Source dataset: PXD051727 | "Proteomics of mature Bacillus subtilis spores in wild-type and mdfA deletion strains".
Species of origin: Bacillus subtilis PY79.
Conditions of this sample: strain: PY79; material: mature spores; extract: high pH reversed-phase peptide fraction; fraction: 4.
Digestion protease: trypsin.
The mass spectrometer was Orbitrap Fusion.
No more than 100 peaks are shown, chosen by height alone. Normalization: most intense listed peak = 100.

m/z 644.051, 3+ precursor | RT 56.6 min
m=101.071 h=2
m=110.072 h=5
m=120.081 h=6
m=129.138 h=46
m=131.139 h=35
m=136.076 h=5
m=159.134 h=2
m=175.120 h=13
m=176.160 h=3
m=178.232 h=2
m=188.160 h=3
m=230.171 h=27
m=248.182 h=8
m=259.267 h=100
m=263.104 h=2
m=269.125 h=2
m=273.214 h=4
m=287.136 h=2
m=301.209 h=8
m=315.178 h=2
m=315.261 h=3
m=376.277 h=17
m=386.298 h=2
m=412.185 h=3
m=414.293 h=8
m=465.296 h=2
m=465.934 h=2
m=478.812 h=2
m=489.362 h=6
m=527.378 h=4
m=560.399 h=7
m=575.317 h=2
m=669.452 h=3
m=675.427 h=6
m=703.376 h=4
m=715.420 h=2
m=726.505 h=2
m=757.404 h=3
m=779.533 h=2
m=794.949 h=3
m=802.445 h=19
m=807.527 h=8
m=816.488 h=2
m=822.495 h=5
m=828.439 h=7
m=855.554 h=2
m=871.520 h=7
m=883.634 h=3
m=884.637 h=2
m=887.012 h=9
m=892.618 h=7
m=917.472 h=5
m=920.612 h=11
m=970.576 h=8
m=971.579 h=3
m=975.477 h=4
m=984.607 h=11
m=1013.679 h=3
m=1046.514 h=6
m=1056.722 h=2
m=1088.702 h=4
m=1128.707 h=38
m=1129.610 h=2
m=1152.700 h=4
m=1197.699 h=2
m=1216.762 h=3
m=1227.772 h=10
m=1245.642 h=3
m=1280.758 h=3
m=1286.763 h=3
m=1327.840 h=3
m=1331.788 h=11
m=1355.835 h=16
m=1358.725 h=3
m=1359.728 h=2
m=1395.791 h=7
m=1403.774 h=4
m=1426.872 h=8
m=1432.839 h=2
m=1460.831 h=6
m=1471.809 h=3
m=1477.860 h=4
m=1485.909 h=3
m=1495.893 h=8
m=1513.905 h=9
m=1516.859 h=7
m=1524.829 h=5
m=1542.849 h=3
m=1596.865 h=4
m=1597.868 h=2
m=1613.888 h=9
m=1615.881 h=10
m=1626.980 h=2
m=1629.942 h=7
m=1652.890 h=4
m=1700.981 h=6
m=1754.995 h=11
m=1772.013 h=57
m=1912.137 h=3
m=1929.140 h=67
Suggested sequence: [TMT6plex]-AIIK[TMT6plex]EDVQASLER [secure]
PTMs: a TMT 6/10/11-plex tag on the N-terminus and a TMT 6/10/11-plex tag on K4; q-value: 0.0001; From protein: Uncharacterized protein YojF (yojF, O31858); Order not fixed by the main ion series: none
Fragment assignments: 101.071 (imm(Q)) | 129.138 (reporter ion) | 131.139 (reporter ion) | 175.120 (y1) | 230.171 (tag ion) | 273.214 (a1) | 287.136 (y2-NH3) | 301.209 (b1) | 386.298 (a2) | 414.293 (b2) | 527.378 (b3) | 575.317 (y5) | 703.376 (y6) | 715.420 (IK[TMT6plex]ED internal) | 802.445 (y7) | 917.472 (y8) | 1013.679 (b5) | 1046.514 (y9) | 1128.707 (b6) | 1227.772 (b7) | 1327.840 (a8) | 1355.835 (b8) | 1403.774 (y10) | 1426.872 (b9) | 1485.909 (a10) | 1495.893 (b10-H2O) | 1513.905 (b10) | 1516.859 (y11) | 1626.980 (b11) | 1629.942 (y12)